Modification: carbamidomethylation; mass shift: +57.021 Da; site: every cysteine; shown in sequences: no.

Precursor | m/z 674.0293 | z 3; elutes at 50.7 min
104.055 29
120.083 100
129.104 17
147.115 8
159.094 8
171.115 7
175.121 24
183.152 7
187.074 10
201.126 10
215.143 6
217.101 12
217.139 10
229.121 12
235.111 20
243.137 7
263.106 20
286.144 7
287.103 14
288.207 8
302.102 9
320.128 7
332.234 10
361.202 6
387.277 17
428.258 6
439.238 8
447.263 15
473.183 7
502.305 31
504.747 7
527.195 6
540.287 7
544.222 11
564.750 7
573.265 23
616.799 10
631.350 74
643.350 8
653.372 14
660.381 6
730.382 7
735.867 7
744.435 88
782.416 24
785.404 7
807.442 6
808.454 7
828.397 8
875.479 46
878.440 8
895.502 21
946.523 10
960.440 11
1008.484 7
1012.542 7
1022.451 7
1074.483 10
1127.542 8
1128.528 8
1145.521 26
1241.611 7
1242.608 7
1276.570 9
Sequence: ERAIN[+0.9840]GEGPTVIETLTYR [favoured, 80%]
Precursor neutral mass: 2019.066 Da
Interpreted peaks:
175.121,y1
439.238,y3
504.747,b10-H2O 2+
653.372,y5
782.416,y6
828.397,b8
895.502,y7
1008.484,b10-H2O

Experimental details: Sample conditions: material: bacterial cells; medium: meat simulation medium; time: exponential growth phase. Protein digestion was performed with trypsin. Instrument = Q Exactive HF-X; fragmentation = HCD.